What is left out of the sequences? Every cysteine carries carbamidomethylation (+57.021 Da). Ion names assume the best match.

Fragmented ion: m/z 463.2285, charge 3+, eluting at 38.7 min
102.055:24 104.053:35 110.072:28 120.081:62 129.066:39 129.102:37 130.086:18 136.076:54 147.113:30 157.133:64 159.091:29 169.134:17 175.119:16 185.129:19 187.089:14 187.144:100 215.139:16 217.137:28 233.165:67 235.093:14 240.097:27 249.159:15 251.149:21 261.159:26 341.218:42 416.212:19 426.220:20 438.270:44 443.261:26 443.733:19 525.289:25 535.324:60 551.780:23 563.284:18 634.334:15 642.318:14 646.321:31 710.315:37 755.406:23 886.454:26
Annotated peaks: 147.113 y1 | 642.318 y5 | 755.406 y6 | 886.454 y7 | 443.733 y7++ | 129.102 y1-H2O | 130.086 y1-NH3 | 240.097 b2-H2O | 102.055 a1 | 104.053 Imm-M | 110.072 Imm-H
Candidates, best first:
1. EQIMMLEHTQK: strong, 90%
PTMs: none; Calculated mass: 1386.6636 Da; Cleavages seen: 4 of 10; Protein: Guanylate-binding protein 6 (GBP6, Q6ZN66); Position in protein: 544-554; Stretches of unproven order: E1-M4, E7-Q10

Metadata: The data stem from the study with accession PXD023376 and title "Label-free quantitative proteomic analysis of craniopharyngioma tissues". Sampled organism(s): Homo sapiens. Protease used: trypsin. MS2 spectra: HCD, acquired on Q Exactive Plus.